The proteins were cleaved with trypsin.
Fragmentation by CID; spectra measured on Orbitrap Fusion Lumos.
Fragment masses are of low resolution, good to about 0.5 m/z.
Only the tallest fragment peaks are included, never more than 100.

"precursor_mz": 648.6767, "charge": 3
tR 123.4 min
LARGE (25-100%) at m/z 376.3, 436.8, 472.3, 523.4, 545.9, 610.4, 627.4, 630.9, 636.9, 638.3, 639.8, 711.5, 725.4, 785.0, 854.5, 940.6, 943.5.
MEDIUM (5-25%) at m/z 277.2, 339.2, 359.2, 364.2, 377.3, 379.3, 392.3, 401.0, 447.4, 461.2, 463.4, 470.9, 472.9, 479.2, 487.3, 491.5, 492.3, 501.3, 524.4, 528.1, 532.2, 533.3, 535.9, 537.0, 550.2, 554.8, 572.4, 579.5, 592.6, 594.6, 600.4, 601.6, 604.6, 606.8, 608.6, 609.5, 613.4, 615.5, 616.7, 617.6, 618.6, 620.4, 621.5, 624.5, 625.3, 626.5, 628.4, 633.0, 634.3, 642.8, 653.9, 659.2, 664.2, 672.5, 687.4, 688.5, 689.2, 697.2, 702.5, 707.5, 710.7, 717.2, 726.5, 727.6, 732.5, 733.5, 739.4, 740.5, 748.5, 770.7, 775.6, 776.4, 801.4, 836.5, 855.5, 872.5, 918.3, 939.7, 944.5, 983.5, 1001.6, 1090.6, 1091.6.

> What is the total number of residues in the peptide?
It has 14 residues.

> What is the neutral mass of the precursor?
The calculation (m/z − 1.00728) × 3 returns 1943.008 Da.

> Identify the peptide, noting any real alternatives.
[TMT6plex]-EAGLSNAAFESDFK[TMT6plex]
ID confidence: 0.99
Runners-up: n/a

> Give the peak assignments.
{"376.3": "y1 +K[TMT6plex]", "523.4": "y2 +F", "638.3": "y3 +D", "725.4": "y4 +S", "854.5": "y5 +E", "1001.6": "y6 +F", "501.3": "y6++", "487.3": "b3 +[TMT6plex]-EAG", "600.4": "b4 +L", "687.4": "b5 +S", "801.4": "b6 +N", "872.5": "b7 +A", "436.8": "b7++", "943.5": "b8 +A", "472.3": "b8++", "1090.6": "b9 +F", "545.9": "b9++", "610.4": "b10++ +E", "653.9": "b11++ +S", "711.5": "b12++ +D", "785.0": "b13++ +F", "983.5": "y6-H2O", "463.4": "b8-H2O++", "702.5": "b12-H2O++", "642.8": "parent-H2O+++", "377.3": "y1 isotope", "524.4": "y2 isotope", "726.5": "y4 isotope", "944.5": "b8 isotope", "1091.6": "b9 isotope"}

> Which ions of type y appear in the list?
y1, y2, y3, y4, y5 and y6.

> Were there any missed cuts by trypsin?
None.